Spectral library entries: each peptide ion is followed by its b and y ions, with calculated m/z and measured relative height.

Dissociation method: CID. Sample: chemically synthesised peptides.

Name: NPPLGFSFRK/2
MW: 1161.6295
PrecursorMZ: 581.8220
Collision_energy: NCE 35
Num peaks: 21
212.1030 6 b2
303.2139 1 y2
309.1557 4 b3
342.6950 1 y5++
371.2057 1 y6++
422.2398 7 b4
450.2823 2 y3
476.2742 86 y8++
479.2613 2 b5
508.7693 6 b9++
524.8005 100 y9++
537.3143 10 y4
626.3297 2 b6
684.3828 5 y5
713.3617 1 b7
741.4042 23 y6
854.4883 7 y7
860.4301 1 b8
951.5411 45 y8
1016.5312 2 b9
1048.5939 1 y9

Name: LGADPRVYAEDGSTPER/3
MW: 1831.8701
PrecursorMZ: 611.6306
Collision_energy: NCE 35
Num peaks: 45
175.1190 1 y1
201.1108 1 y3++
242.1499 3 b3
251.6346 1 y4++
295.1506 1 y5++
304.1616 1 y2
305.6690 1 b6++
323.6614 1 y6++
355.2032 1 b7++
357.1768 22 b4
381.1748 1 y7++
401.2143 17 y3
436.7349 4 b8++
445.6961 1 y8++
454.2296 1 b5
472.2534 6 b9++
481.2147 2 y9++
502.2620 11 y4
536.7747 12 b10++
562.7463 2 y10++
589.2940 8 y5
594.2882 27 b11++
622.7990 5 b12++
646.3155 19 y6
666.3149 5 b13++
690.3311 1 y12++
709.3992 2 b7
716.8388 7 b14++
738.8575 100 y13++
761.3424 14 y7
796.3710 9 y14++
829.8865 1 b16++
831.8895 17 y15++
860.4003 24 y16++
872.4625 4 b8
890.3850 4 y8
943.4996 5 b9
961.4221 2 y9
1072.5422 3 b10
1124.4855 1 y10
1187.5691 1 b11
1223.5538 1 y11
1244.5906 1 b12
1331.6227 1 b13
1432.6703 1 b14

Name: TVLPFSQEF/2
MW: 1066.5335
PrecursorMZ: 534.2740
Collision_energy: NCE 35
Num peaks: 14
166.0863 37 y1
201.1234 32 b2
295.1288 11 y2
314.2074 44 b3
411.2602 3 b4
423.1874 18 y3
510.2195 30 y4
558.3286 19 b5
645.3607 20 b6
657.2878 8 y5
754.3406 100 y6
773.4192 21 b7
867.4247 9 y7
902.4618 70 b8

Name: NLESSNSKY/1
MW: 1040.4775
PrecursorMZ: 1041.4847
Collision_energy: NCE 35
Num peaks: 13
310.1761 3 y2
357.1768 14 b3
397.2082 7 y3
444.2089 10 b4
511.2511 20 y4
531.2409 7 b5
598.2831 38 y5
645.2839 13 b6
685.3151 100 y6
732.3159 56 b7
814.3577 45 y7
860.4108 34 b8
927.4418 19 y8

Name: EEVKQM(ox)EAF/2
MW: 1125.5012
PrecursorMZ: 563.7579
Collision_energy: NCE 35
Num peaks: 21
166.0863 32 y1
237.1234 25 y2
259.0925 11 b2
307.6609 1 b5++
358.1609 8 b3
366.1660 9 y3
381.1786 2 b6++
385.1811 1 y6++
434.7153 15 y7++
445.6998 6 b7++
481.2184 100 b8++
486.2558 2 b4
499.2366 1 y8++
513.2014 13 y4
614.3144 2 b5
641.2599 13 y5
761.3498 6 b6
769.3549 58 y6
868.4233 19 y7
890.3924 12 b7
961.4295 18 b8

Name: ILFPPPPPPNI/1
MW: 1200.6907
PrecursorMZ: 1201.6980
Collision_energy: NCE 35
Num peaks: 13
343.1976 1 y3
440.2504 31 y4
537.3031 17 y5
568.3494 1 b5
634.3559 100 y6
665.4021 2 b6
731.4086 17 y7
762.4549 1 b7
828.4614 88 y8
859.5076 1 b8
975.5298 6 y9
1070.6033 1 b10
1088.6139 1 y10

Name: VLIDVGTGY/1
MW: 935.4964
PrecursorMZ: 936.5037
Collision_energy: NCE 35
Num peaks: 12
326.2438 2 b3
340.1503 4 y3
397.1718 7 y4
441.2708 28 b4
496.2402 40 y5
540.3392 78 b5
597.3607 37 b6
611.2672 43 y6
698.4083 76 b7
724.3512 35 y7
755.4298 100 b8
837.4352 2 y8

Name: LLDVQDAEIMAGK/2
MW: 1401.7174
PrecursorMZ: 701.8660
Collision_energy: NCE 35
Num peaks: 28
204.1343 4 y2
227.1754 14 b2
275.1714 14 y3
324.6729 2 y6++
342.2024 45 b3
360.1915 1 y7++
406.2119 29 y4
441.2708 21 b4
481.7342 2 y9++
519.2960 22 y5
531.2684 3 y10++
569.3293 22 b5
588.7819 14 y11++
645.3239 12 y12++
648.3385 20 y6
684.3563 28 b6
719.3756 28 y7
755.3934 6 b7
834.4026 71 y8
884.4360 17 b8
962.4612 100 y9
997.5201 22 b9
1061.5295 30 y10
1128.5605 15 b10
1176.5565 100 y11
1199.5977 17 b11
1256.6191 7 b12
1289.6406 2 y12

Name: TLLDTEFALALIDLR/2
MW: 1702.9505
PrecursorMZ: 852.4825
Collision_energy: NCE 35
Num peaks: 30
288.2030 32 y2
328.2231 3 b3
403.2299 44 y3
407.2633 6 y7++
443.2500 6 b4
516.3140 62 y4
516.3160 62 y9++
544.2977 8 b5
629.3981 82 y5
631.3611 3 y11++
673.3403 18 b6
688.8746 9 y12++
700.4352 100 y6
745.4167 17 y13++
801.9587 17 y14++
813.5193 62 y7
820.4087 24 b7
884.5564 49 y8
891.4458 20 b8
1004.5299 33 b9
1031.6248 57 y9
1075.5670 42 b10
1160.6674 22 y10
1188.6511 38 b11
1261.7151 15 y11
1301.7351 34 b12
1376.7421 16 y12
1416.7621 7 b13
1489.8260 11 y13
1529.8462 6 b14